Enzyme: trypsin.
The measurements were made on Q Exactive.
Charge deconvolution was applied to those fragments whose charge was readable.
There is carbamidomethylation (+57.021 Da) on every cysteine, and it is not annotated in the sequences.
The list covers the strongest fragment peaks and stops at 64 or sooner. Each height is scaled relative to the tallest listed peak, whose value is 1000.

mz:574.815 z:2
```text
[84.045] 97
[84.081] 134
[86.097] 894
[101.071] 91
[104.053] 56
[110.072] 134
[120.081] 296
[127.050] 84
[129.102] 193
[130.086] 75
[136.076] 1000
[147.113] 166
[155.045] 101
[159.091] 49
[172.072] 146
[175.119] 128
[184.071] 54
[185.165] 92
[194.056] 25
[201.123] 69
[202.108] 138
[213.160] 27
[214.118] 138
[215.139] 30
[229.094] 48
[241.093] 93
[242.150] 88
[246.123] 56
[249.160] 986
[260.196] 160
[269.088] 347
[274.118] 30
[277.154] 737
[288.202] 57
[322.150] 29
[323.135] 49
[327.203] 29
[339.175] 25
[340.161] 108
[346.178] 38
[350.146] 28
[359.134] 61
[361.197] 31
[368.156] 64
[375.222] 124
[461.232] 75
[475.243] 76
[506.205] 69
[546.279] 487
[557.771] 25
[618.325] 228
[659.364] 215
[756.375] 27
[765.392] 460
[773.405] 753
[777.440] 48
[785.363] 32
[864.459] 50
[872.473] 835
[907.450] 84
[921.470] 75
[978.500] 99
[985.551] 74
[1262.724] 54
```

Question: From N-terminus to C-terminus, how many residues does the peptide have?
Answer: It contains 9 residues.

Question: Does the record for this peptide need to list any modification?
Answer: No reportable modification.

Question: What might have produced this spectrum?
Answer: {"YLVNIANWR": "99%"}

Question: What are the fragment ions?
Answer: 86.097 [imm(L/I)], 136.076 [imm(Y)], 159.091 [imm(W)], 175.119 [y(1)], 185.165 [int LV-CO], 213.160 [int LV], 214.118 [int VN], 249.160 [a(2)], 277.154 [b(2)], 327.203 [int LVN], 361.197 [y(2)], 475.243 [y(3)], 546.279 [y(4)], 659.364 [y(5)], 756.375 [y(6)-NH3], 773.405 [y(6)], 872.473 [y(7)], 985.551 [y(8)]

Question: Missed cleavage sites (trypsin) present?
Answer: No site was missed.

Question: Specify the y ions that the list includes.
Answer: y1, y2, y3, y4, y5, y6, y7 and y8.

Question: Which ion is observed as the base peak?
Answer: At m/z 136.076 the ion is imm(Y), which denotes the immonium ion of tyrosine.